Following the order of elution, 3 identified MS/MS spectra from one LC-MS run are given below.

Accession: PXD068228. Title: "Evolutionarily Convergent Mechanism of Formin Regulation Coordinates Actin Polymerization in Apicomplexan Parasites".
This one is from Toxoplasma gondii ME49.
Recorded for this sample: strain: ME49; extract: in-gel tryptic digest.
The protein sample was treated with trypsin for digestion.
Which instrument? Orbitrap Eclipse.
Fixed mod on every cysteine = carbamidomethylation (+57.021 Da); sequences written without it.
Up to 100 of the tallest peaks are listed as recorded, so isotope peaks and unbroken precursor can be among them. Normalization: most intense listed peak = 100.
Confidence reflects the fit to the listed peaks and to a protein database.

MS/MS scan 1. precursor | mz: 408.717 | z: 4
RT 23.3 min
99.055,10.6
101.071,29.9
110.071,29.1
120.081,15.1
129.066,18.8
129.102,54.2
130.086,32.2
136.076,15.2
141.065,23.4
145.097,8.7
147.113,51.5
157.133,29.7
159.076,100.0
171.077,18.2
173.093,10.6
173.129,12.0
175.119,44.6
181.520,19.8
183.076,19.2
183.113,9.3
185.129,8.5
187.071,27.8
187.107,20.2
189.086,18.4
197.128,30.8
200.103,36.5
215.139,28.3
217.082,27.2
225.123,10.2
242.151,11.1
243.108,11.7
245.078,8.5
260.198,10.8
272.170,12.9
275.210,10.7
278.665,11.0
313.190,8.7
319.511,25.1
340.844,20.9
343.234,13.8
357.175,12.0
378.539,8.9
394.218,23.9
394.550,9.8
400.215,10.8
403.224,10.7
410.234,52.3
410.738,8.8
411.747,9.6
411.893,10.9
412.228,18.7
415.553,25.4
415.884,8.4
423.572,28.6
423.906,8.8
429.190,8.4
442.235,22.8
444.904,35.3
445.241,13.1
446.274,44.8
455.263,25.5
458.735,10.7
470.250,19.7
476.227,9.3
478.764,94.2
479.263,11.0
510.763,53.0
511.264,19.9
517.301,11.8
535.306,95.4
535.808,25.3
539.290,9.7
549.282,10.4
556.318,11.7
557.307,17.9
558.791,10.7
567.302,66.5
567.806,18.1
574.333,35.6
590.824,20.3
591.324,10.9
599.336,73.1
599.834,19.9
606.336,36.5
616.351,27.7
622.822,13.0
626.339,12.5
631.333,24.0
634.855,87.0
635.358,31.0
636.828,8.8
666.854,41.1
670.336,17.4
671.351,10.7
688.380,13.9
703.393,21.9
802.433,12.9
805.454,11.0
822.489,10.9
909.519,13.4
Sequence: DAIAQLHGRPPPGM(+15.99)R
ID confidence: almost certain, 99%
Matched peaks: 175.12 y1; 476.23 y4; 670.34 y6; 442.24 y8^2+; 510.76 y9^2+; 340.84 y9^3+; 567.30 y10^2+; 378.54 y10^3+; 631.33 y11^2+; 666.85 y12^2+; 444.90 y12^3+; 187.07 b2; 412.23 y4-64; 606.34 y6-64; 410.23 y8-64^2+; 478.76 y9-64^2+; 535.31 y10-64^2+; 558.79 y10-17^2+; 599.34 y11-64^2+; 622.82 y11-17^2+; 634.86 y12-64^2+; 159.08 a2; 313.19 int IAQ; 101.07 Q immonium; 110.07 H immonium; 410.74 y8-64^2+ isotope; 445.24 y12^3+ isotope; 479.26 y9-64^2+ isotope; 511.26 y9^2+ isotope; 535.81 y10-64^2+ isotope; 567.81 y10^2+ isotope; 599.83 y11-64^2+ isotope; 635.36 y12-64^2+ isotope

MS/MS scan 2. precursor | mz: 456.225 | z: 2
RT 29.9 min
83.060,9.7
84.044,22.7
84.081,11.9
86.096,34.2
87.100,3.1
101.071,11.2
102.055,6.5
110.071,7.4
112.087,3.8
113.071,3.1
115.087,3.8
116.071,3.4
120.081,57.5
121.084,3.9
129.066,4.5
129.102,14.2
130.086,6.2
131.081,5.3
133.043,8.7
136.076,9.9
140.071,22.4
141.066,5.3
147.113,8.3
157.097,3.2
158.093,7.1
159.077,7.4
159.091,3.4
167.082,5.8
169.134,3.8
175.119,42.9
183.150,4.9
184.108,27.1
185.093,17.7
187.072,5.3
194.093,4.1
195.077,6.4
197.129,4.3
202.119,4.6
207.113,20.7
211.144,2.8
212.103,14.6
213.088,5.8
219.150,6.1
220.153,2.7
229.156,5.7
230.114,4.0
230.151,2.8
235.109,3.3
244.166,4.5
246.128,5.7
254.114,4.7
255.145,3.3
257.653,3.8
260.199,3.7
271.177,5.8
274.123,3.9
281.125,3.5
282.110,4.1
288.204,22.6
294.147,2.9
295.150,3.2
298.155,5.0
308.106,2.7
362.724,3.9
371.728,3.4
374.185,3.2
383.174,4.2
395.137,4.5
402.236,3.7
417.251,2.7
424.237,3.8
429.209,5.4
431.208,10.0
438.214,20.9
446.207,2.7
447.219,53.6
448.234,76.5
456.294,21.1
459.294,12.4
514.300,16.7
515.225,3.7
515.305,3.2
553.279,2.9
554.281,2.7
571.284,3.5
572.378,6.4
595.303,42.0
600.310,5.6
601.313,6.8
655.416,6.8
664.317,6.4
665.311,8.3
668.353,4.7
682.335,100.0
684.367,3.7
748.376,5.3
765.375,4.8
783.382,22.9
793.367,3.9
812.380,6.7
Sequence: QTSFCLR
ID confidence: almost certain, 99%
Matched peaks: 175.12 y1; 288.20 y2; 448.23 y3; 595.30 y4; 298.16 y4^2+; 682.34 y5; 783.38 y6; 230.11 b2; 158.09 y1-17; 271.18 y2-17; 431.21 y3-17; 665.31 y5-17; 765.38 y6-18; 212.10 b2-18; 213.09 b2-17; 446.21 b4-18; 101.07 a1; 202.12 a2; 447.22 parent-18^2+; 207.11 int SF-28; 235.11 int SF; 246.13 int CL-28; 274.12 int CL; 308.11 int FC; 395.14 int SFC; 84.04 Q-17 immonium; 86.10 L/I immonium; 112.09 R-17 immonium; 120.08 F immonium; 133.04 C(cam) immonium; 87.10 L/I immonium isotope; 121.08 F immonium isotope

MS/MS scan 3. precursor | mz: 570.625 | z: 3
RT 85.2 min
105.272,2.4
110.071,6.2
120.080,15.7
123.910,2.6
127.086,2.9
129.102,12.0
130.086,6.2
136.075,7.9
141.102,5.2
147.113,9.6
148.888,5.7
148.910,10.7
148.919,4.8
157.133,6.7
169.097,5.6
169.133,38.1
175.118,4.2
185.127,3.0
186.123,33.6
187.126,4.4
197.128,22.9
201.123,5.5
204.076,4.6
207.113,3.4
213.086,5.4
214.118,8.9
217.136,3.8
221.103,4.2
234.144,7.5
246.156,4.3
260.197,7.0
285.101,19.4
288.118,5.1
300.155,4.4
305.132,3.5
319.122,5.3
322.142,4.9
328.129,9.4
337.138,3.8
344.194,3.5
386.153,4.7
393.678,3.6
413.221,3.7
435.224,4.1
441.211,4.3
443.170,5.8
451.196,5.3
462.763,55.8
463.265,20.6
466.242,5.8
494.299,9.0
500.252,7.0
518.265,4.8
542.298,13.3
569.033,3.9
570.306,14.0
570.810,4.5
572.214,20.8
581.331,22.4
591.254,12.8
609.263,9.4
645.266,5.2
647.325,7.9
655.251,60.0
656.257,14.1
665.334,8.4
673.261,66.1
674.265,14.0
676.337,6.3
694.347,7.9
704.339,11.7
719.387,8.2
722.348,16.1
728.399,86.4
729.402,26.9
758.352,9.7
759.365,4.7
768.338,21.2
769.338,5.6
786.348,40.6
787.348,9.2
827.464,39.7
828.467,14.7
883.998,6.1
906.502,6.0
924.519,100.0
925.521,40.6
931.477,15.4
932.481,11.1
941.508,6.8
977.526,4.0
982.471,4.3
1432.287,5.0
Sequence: HM(+15.99)TGETLPVFSSFLK
ID confidence: almost certain, 99%
Matched peaks: 147.11 y1; 260.20 y2; 494.30 y4; 581.33 y5; 728.40 y6; 827.46 y7; 924.52 y8; 462.76 y8^2+; 285.10 b2; 386.15 b3; 443.17 b4; 673.26 b6; 337.14 b6^2+; 786.35 b7; 393.68 b7^2+; 982.47 b9; 129.10 y1-18; 130.09 y1-17; 906.50 y8-18; 221.10 b2-64; 213.09 b4-18^2+; 609.26 b6-64; 655.25 b6-18; 328.13 b6-18^2+; 722.35 b7-64; 768.34 b7-18; 645.27 a6; 758.35 a7; 169.13 int PV-28; 197.13 int PV; 288.12 int TGE; 322.14 int FSS; 344.19 int PVF; 435.22 int SSFL; 518.27 int PVFSS; 665.33 int PVFSSF; 110.07 H immonium; 120.08 F immonium; 463.27 y8^2+ isotope; 656.26 b6-18 isotope; 674.27 b6 isotope; 729.40 y6 isotope; 769.34 b7-18 isotope; 787.35 b7 isotope; 828.47 y7 isotope; 925.52 y8 isotope